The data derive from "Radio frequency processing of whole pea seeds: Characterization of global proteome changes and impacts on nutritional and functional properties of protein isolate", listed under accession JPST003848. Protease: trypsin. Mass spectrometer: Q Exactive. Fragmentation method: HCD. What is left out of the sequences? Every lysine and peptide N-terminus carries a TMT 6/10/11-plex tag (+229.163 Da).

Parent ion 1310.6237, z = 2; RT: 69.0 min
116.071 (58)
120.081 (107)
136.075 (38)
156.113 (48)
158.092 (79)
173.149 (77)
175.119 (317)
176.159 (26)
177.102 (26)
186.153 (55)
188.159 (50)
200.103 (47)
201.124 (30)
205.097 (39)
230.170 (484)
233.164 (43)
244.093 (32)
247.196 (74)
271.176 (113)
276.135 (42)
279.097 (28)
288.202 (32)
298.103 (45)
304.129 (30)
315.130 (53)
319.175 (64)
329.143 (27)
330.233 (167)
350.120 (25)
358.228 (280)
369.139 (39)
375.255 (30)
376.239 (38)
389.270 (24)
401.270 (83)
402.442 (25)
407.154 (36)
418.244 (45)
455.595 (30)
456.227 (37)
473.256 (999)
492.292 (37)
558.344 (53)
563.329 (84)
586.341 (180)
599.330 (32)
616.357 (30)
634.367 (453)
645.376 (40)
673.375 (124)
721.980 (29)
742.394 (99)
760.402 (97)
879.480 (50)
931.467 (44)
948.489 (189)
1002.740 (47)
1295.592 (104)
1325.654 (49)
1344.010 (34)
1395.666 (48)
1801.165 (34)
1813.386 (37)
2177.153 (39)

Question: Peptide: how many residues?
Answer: The peptide is 22 residues long.

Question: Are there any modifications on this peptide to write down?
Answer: None to report.

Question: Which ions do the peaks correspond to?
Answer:
- 175.119: y1 +R
- 288.202: y2 +I
- 492.292: y4 +GF
- 563.329: y5 +A
- 634.367: y6 +A
- 948.489: y9 +QAD
- 1325.654: y12 +VYD
- 358.228: b1 +Q
- 473.256: b2 +D
- 586.341: b3 +I
- 673.375: b4 +S
- 760.402: b5 +S
- 1295.592: b10
- 158.092: y1-NH3
- 271.176: y2-NH3
- 418.244: y3-NH3
- 931.467: y9-NH3
- 456.227: b2-NH3
- 742.394: b5-H2O
- 330.233: a1
- 558.344: a3
- 645.376: a4
- 177.102: internal-GF-CO
- 200.103: internal-QA
- 201.124: internal-IS
- 205.097: internal-GF
- 244.093: internal-DQ
- 276.135: internal-AGF
- 279.097: internal-YD
- 315.130: internal-DQA
- 329.143: internal-ADAA
- 407.154: internal-YDQ
- 120.081: immonium F
- 136.075: immonium Y
- 230.170: cleaved tag

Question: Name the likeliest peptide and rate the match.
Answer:
1. QDISSFEGSDVYDQADAAGFIR (99%)

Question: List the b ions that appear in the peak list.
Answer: b1, b2, b3, b4, b5 and b10.

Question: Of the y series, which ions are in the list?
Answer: y1, y2, y4, y5, y6, y9 and y12.